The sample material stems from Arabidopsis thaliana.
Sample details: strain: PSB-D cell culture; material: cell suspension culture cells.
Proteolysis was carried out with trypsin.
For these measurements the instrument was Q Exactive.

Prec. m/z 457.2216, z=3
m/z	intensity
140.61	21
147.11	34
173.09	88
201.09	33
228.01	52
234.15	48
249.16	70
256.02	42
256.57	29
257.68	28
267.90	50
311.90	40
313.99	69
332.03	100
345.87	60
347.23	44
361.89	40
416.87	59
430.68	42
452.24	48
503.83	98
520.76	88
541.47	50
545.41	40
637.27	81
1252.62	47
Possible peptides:
1. AEEHHQQYLSK (firm)
Mods: none; Formula: C59H88N18O20; Theoretical neutral mass: 1368.6422 Da; Mass error: +0.5 ppm; Intensity explained: 30%; Bonds covered: 7 of 10; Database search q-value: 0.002
Assignments: y1 147.11, y2 234.15, y3 347.23, y7²⁺ 452.24, y8²⁺ 520.76, b2 201.09, b7²⁺ 430.68, a2 173.09